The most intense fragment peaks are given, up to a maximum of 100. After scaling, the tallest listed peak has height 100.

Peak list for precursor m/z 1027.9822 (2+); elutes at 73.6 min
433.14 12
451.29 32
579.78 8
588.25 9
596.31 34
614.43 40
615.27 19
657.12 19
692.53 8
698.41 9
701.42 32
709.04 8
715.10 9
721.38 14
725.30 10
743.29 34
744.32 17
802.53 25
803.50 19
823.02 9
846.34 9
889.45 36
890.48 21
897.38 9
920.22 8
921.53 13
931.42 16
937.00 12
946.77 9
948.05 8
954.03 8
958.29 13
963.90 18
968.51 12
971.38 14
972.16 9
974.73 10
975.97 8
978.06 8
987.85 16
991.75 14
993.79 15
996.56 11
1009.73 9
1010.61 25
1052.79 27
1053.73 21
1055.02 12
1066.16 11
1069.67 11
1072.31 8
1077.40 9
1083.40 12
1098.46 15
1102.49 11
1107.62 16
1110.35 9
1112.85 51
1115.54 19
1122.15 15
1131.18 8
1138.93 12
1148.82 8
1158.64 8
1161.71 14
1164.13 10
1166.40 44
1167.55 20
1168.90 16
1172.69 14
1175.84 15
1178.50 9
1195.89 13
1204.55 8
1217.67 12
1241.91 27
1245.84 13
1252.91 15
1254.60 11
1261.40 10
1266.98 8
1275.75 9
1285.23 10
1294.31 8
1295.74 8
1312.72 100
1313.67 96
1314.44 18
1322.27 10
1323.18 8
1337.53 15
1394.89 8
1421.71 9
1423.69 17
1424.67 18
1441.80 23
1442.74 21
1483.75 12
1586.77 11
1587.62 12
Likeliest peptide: (+42.01)-SSFSYEPYYSTSYK(+304.21)
Confidence: firm
Elemental formula: C90[13C]7H132N16[15N]2O31; Monoisotopic mass: 2053.9481 Da; Error: +0.8 ppm; Backbone bonds with an ion: 7 of 13; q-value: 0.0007; Protein's organism: Homo sapiens; Neutral mass: 2053.950 Da
Peaks accounted for: 433.14 -> b(4)-18; 451.29 -> y(1) or b(4); 596.31 -> b(5)-18 or y(2)-18; 614.43 -> y(2) or b(5); 657.12 -> y(8)^2; 701.42 -> y(3); 725.30 -> b(6)-18; 743.29 -> b(6); 744.32 -> b(6) M+1; 802.53 -> y(4); 889.45 -> y(5); 890.48 -> y(5) M+1; 920.22 -> y(12)^2; 1052.79 -> y(6); 1053.73 -> y(6) M+1; 1166.40 -> b(9); 1167.55 -> b(9) M+1; 1295.74 -> y(8)-17; 1312.72 -> y(8); 1313.67 -> y(8) M+1; 1423.69 -> b(12)-18 or y(9)-18; 1441.80 -> y(9); 1442.74 -> y(9) M+1; 1586.77 -> b(13)-18 or y(10)-18

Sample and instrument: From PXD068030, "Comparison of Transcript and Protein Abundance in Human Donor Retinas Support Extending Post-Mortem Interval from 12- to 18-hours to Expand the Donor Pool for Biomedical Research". Material from Homo sapiens was analysed. The protease here was trypsin. Note that the data were acquired on Orbitrap Eclipse with CID fragmentation. Low-resolution MS/MS; allow 0.5 m/z on fragment masses.